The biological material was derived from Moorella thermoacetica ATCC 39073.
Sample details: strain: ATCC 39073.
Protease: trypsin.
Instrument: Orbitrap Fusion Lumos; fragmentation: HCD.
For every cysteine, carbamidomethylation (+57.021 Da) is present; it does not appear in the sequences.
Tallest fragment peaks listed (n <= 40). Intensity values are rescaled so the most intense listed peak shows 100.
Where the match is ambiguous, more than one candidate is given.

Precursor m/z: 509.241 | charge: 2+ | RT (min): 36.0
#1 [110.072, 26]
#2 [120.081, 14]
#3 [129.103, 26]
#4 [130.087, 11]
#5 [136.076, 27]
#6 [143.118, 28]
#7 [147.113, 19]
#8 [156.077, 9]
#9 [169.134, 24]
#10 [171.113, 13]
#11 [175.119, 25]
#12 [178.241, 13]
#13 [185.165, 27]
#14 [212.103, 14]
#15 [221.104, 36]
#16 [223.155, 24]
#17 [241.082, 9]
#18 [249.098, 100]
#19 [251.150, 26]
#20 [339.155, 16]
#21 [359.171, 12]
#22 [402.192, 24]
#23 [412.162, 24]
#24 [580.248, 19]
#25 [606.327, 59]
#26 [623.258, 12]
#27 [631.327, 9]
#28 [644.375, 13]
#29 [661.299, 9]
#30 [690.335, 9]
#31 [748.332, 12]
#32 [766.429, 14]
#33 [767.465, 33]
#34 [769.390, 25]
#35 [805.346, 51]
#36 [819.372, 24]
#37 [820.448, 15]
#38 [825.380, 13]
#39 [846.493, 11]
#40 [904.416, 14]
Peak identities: 147.11 [y(1)] | 606.33 [y(5)] | 769.39 [y(6)] | 249.10 [b(2)] | 412.16 [b(3)] | 623.26 [b(5)] | 129.10 [y(1)-H2O] | 130.09 [y(1)-NH3] | 221.10 [a(2)] | 359.17 [internal PNF] | 110.07 [Imm-H] | 120.08 [Imm-F] | 136.08 [Imm-Y]
Rank 1: [-17.0265]-QHYPNFTK
How sure: high
Modified residues: cyclisation to pyroglutamate on the N-terminus
Monoisotopic mass: 1016.4716 Da
Bond coverage: 4 of 7
Precursor neutral mass: 1016.467 Da
Order taken from the database: Q1-H2, P4-N5, F6-T7